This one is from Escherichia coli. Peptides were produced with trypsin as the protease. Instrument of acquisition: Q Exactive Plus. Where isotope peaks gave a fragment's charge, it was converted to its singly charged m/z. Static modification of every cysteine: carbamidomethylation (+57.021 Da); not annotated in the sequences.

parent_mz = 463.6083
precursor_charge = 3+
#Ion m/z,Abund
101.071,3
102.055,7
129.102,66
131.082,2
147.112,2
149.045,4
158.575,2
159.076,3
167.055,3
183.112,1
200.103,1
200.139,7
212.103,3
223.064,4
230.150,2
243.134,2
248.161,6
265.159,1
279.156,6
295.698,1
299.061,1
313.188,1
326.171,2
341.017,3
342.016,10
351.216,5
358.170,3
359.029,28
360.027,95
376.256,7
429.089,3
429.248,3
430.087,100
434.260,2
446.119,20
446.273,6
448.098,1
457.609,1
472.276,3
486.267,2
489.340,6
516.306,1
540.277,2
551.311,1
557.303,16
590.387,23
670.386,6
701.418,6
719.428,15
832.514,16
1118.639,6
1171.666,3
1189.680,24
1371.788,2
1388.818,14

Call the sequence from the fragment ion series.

Precursor (3+) at m/z 463.6083: neutral mass 1387.803 Da.

y series, read from the C-terminus, starting from water plus a proton (19.018):
y1 147.112: +128.094 = K
y2 248.161: +101.049 = T
y3 376.256: +128.095 = K
y4 489.340: +113.084 = L/I
y5 590.387: +101.047 = T
y6 719.428: +129.041 = E
y7 832.514: +113.086 = L/I
y? 1118.639: +286.125 = an unassigned stretch
y? 1189.680: +71.041 = A
Gap from the last y ion to MH+: 199.13 = a gap that fits A + K (order open)

Starting from a proton (1.007), the b series reads from the N-terminus:
b2 200.139: +199.132 = a gap that fits A + K (order open)
b? 429.248: +229.109 = a gap that fits Q + T (order open)
b? 557.303: +128.055 = Q
b? 670.386: +113.083 = L/I

Joining the ladders at b 429.248 and y 1118.639: 158.07 = a gap that fits A + S, or G + T (order open)

Partial sequence: {199.132}A{158.07}QLETLKTK. Mass does not tell L from I, so L stands for either.

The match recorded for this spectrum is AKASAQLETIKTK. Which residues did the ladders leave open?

AK weighs 199.132, for the gap of 199.132.
SA weighs 158.069, for the gap of 158.07.
Whole peptide: calculated 1387.803 Da, measured 1387.803.

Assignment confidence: 99%
Annotated peaks: 101.07 -> immonium Q; 102.06 -> immonium E; 129.10 -> y1-H2O+; 147.11 -> y1+; 183.11 -> b2-NH3+; 200.14 -> b2+; 230.15 -> y2-H2O+; 248.16 -> y2+; 279.16 -> b6++; 295.70 -> y5++; 313.19 -> int AQL; 351.22 -> y6-H2O++; 358.17 -> int ASAQ; 376.26 -> y3+; 429.25 -> b5+; 457.61 -> prec-H2O+++; 472.28 -> y8-NH3++; 489.34 -> y4+; 516.31 -> y9++; 540.28 -> b6-NH3+; 551.31 -> y10-NH3++; 557.30 -> b6+; 590.39 -> y5+; 670.39 -> b7+; 701.42 -> y6-H2O+; 719.43 -> y6+; 832.51 -> y7+; 1118.64 -> y10+; 1171.67 -> y11-H2O+; 1189.68 -> y11+; 1388.82 -> prec+